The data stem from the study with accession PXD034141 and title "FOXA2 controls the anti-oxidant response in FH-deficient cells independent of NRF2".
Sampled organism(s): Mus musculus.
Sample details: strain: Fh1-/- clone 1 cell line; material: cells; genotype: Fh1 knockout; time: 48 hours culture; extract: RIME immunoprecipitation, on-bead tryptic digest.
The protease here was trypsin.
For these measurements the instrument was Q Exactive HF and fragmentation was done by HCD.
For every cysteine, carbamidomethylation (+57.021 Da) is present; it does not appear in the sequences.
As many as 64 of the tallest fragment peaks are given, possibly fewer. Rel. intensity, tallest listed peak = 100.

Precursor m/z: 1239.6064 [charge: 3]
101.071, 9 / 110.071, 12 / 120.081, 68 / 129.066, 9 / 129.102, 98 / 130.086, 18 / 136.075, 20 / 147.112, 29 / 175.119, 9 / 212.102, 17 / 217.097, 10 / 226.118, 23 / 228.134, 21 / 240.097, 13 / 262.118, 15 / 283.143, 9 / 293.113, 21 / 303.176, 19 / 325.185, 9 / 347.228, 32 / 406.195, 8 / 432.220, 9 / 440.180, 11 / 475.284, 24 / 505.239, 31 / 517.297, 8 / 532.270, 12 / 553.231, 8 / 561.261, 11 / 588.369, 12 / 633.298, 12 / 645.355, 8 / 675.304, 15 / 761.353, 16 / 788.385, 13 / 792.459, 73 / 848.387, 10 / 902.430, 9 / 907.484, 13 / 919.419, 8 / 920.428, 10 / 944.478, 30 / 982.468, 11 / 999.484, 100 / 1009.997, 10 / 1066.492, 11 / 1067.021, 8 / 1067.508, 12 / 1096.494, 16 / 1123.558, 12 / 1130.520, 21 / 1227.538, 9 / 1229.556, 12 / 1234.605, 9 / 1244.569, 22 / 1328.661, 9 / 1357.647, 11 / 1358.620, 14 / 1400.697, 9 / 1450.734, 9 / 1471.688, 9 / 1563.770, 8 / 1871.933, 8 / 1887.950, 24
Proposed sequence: FNKDQQSAFYEILNMPNLNEEQRN(+0.98)GFIQSLK (0.95)
Modifications: deamidation on N24; Chemical formula: C164H250N44O53S; Bond coverage: 19 of 30; From protein: Immunoglobulin G-binding protein A (spa, P38507); Location: 100-130; Protein's organism: Staphylococcus aureus; Neutral mass: 3715.797 Da
Fragment annotation: 129.102 = y1-H2O | 792.459 = y7 | 120.081 = imm. F | 347.228 = y3 | 505.239 = b4 | 944.478 = y16^2+ | 147.112 = y1 | 1887.950 = y16 | 475.284 = y4 | 228.134 = int. LN | 293.113 = int. YE | 136.075 = imm. Y | 130.086 = y1-NH3 | 212.102 = int. PN | 761.353 = b6 | 262.118 = b2 | 907.484 = y8 | 633.298 = b5 | 1123.558 = y19^2+ | 1229.556 = b10 | 588.369 = y5 | 1066.492 = b9 | 440.180 = int. FYE | 1009.997 = y17^2+ | 848.387 = b7 | 1471.688 = b12 | 101.071 = imm. Q | 325.185 = int. PNL | 1067.021 = y18^2+ | 919.419 = b8 | 1563.770 = y13 | 406.195 = int. YEI